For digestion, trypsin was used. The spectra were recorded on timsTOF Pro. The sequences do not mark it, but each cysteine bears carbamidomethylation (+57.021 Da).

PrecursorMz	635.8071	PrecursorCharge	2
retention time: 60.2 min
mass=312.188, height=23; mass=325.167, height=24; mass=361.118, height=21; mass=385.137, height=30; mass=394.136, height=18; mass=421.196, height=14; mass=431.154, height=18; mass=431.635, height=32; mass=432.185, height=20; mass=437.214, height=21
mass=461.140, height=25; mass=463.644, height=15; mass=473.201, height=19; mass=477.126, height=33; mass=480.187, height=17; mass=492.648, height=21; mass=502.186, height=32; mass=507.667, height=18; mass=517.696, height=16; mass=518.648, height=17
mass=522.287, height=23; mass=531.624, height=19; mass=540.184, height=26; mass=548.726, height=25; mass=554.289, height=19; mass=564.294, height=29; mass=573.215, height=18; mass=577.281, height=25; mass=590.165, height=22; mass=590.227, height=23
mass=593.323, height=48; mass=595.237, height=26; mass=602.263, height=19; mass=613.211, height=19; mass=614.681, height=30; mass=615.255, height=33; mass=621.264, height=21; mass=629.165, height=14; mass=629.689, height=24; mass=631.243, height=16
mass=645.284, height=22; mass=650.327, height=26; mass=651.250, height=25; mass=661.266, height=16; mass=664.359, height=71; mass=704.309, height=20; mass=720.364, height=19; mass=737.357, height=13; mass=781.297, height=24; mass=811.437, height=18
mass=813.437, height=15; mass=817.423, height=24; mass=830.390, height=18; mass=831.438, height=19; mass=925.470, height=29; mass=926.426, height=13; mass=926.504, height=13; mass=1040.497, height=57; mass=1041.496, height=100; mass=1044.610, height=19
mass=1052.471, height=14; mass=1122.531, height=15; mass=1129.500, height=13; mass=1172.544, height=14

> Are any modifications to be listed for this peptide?
No.

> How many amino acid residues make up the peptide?
Residue count: 11.

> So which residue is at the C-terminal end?
It is lysine (K).

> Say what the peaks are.
664.359 y6, 1040.497 y9, 593.323 y5, 925.470 y8, 522.287 y4, 590.227 b5-NH3, 437.214 int(FAAF), 661.266 b6-NH3

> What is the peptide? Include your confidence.
* VMDNFAAFVEK (confident)